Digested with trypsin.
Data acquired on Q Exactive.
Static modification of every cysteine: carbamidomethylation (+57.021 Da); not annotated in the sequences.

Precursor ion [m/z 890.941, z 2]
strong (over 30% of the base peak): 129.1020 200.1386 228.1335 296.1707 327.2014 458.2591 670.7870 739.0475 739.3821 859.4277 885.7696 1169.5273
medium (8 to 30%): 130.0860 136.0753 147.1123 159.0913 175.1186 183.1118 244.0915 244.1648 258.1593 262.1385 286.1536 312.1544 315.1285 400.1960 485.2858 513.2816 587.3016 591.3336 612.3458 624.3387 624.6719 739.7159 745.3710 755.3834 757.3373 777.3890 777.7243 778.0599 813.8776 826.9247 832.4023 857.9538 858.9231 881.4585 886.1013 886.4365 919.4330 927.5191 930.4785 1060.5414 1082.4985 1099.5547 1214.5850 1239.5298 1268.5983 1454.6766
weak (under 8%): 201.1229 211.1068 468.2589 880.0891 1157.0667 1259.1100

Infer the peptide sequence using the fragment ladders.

Precursor (2+) at m/z 890.941: neutral mass 1779.867 Da.

With water plus a proton (19.018) as the starting point, the y ladder from the C-terminus reads:
y1 147.1123: +128.0945 = K
y2 262.1385: +115.0262 = D
y4 458.2591: +196.1206 = a gap that may be P + V (this step gives no order)
y5 587.3016: +129.0425 = E
y7 745.3710: +158.0694 = a gap that may be A + S, or G + T (this step gives no order)
y8 832.4023: +87.0313 = S
y9 919.4330: +87.0307 = S
y10 1082.4985: +163.0655 = Y
y11 1169.5273: +87.0288 = S
y12 1268.5983: +99.0710 = V
y13 1454.6766: +186.0783 = W
Last y ion to MH+: 326.20 = an unresolved gap

b series, read from the N-terminus, beginning at a proton (1.007):
b2 228.1335: +227.1262 = a gap that may be A + R, or L/I + N, or Q + V (this step gives no order)
b3 327.2014: +99.0679 = V
b4 513.2816: +186.0802 = W
b5 612.3458: +99.0642 = V

Putting the steps together: <227.1262>VWVSYSS<158.0694>E<196.1206>DK. This is not a full sequence.

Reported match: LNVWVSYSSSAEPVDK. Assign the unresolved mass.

Gap 227.1262 -> LN (227.127)
Gap 158.0694 -> SA (158.069)
Gap 196.1206 -> PV (196.121)
Peptide mass: 1779.868 Da (calculated).

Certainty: confident, 99%
Peak assignments:
- b2, 228.1335
- y4, 458.2591
- y11, 1169.5273
- b3, 327.2014
- a2, 200.1386
- y1-H2O, 129.1020
- y12, 1268.5983
- y9, 919.4330
- imm. W, 159.0913
- VW internal, 286.1536
- b4, 513.2816
- y1-NH3, 130.0860
- y13, 1454.6766
- y1, 147.1123
- VW-CO internal, 258.1593
- y10, 1082.4985
- imm. Y, 136.0753
- y5, 587.3016
- a4, 485.2858
- y2, 262.1385
- PVD internal, 312.1544
- y8, 832.4023
- NVW internal, 400.1960
- b5, 612.3458
- y7, 745.3710
- b2-NH3, 211.1068